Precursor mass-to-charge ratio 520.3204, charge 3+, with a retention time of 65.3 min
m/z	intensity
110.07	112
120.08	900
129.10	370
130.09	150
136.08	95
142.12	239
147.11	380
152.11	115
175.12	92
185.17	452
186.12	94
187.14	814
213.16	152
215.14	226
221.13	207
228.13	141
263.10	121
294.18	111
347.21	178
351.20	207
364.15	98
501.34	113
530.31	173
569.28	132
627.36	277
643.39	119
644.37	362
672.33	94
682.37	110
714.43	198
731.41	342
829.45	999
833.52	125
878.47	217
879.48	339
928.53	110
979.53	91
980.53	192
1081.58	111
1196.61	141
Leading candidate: RLQTQVFK(cam)LGLAK
Confidence in the match: low
Measured neutral mass: 1557.939 Da
Peaks accounted for: 120.08 immonium F, 129.10 y1-H2O, 130.09 y1-NH3, 147.11 y1, 501.34 y5, 627.36 b5, 833.52 y7

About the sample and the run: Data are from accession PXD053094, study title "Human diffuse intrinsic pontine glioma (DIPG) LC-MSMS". In terms of species, the sample is from Homo sapiens. The sample: material: anti-Flag immunoprecipitate from whole-cell lysate; extract: Flag affinity pull-down, SDS-PAGE gel bands. For digestion, trypsin was used. Acquisition details: instrument Q Exactive HF, fragmentation HCD.